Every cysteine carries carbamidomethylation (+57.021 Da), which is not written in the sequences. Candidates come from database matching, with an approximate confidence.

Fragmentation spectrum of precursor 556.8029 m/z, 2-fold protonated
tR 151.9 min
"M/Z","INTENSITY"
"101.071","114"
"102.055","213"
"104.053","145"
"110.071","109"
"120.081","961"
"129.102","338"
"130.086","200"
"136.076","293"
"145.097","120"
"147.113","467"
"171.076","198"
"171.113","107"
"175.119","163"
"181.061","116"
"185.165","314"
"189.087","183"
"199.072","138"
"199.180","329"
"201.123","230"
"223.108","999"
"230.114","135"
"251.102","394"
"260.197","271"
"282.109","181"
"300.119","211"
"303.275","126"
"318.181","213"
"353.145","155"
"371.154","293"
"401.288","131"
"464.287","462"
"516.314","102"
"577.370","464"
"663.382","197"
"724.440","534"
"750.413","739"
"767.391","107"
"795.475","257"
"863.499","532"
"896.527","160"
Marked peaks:
147.113 y1
260.197 y2
464.287 y4
577.370 y5
724.440 y6
795.475 y7
896.527 y8
129.102 y1-H2O
130.086 y1-NH3
199.072 b2-H2O
300.119 b3-H2O
371.154 b4-H2O
102.055 a1
189.087 a2
171.113 internal LG
318.181 internal FLG
120.081 immonium F
Rank 1: ESTAFLGFLK, very high, 99%
Calculated mass: 1111.5914 Da | Precursor mass error: -0.1 ppm | Intensity explained: 48% | Organism: Homo sapiens | Observed mass: 1111.591 Da

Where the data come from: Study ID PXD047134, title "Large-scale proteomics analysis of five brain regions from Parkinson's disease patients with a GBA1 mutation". Sample species: Homo sapiens. Conditions of this sample: material: brain tissue; clinical group: idiopathic Parkinson's disease. The proteins underwent trypsin digestion. Fragmentation by HCD; spectra measured on Q Exactive HF.